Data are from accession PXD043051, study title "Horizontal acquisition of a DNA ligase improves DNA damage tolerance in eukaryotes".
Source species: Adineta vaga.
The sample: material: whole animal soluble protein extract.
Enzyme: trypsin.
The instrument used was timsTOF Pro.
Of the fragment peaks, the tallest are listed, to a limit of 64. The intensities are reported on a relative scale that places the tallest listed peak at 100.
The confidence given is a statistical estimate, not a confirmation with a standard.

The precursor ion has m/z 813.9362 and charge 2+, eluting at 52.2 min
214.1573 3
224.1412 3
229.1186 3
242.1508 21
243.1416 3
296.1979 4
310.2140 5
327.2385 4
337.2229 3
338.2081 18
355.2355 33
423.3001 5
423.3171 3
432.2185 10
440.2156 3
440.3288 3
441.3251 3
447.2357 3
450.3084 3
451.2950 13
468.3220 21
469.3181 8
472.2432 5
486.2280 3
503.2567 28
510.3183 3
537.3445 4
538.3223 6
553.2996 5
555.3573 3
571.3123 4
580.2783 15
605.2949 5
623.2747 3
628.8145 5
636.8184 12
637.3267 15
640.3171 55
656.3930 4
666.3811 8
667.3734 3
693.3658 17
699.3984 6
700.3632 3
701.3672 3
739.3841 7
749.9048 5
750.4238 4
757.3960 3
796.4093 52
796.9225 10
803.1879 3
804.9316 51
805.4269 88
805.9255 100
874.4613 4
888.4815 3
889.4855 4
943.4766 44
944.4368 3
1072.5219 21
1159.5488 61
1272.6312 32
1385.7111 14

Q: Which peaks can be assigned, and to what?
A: 432.2185 [y3 +QER], 503.2567 [y4 +A], 640.3171 [y5 +H], 739.3841 [y6 +V], 796.4093 [y7 +G], 943.4766 [y8 +F], 472.2432 [y8²⁺], 1072.5219 [y9 +E], 1159.5488 [y10 +S], 580.2783 [y10²⁺], 1272.6312 [y11 +L], 636.8184 [y11²⁺], 1385.7111 [y12 +I], 693.3658 [y12²⁺], 749.9048 [y13²⁺ +L], 242.1508 [b2 +QL], 355.2355 [b3 +I], 468.3220 [b4 +L], 555.3573 [b5 +S], 888.4815 [b8 +EFG], 486.2280 [y4-NH3], 224.1412 [b2-H2O], 337.2229 [b3-H2O], 338.2081 [b3-NH3], 450.3084 [b4-H2O], 451.2950 [b4-NH3], 537.3445 [b5-H2O], 538.3223 [b5-NH3], 666.3811 [b6-H2O], 667.3734 [b6-NH3], 214.1573 [a2], 327.2385 [a3], 804.9316 [precursor-H2O²⁺], 805.4269 [precursor-NH3²⁺], 805.9255 [precursor-NH3²⁺ M+1]

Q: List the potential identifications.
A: QLILSEFGVHAQER
Certainty: 99%

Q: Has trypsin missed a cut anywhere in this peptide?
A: None present.